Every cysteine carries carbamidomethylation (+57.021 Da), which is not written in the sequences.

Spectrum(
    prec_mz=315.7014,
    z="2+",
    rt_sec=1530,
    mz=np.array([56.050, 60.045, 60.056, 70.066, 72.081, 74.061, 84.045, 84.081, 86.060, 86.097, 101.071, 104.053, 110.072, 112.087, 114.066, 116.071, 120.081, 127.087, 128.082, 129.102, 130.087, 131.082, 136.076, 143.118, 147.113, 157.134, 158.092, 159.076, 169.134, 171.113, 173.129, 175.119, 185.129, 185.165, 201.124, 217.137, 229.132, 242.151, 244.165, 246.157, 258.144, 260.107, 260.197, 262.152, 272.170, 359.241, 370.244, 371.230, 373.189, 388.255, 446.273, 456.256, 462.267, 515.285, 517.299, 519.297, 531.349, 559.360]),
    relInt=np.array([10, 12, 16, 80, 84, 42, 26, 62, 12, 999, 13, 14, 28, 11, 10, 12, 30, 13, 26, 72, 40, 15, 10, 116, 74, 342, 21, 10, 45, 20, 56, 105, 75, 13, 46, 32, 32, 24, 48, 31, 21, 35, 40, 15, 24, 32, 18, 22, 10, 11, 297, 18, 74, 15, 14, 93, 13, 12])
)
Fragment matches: 147.11 = y1; 446.27 = y5; 185.13 = b2; 242.15 = b3; 370.24 = b4; 129.10 = y1-18; 130.09 = y1-17; 157.13 = a2; 84.08 = imm(K-17); 86.10 = imm(L/I)
Suggested sequence: IAGKGGK (favoured)

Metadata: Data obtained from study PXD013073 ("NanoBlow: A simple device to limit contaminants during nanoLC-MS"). Species of origin: Mus musculus. enzyme=trypsin. Spectra from Q Exactive, fragmentation method HCD.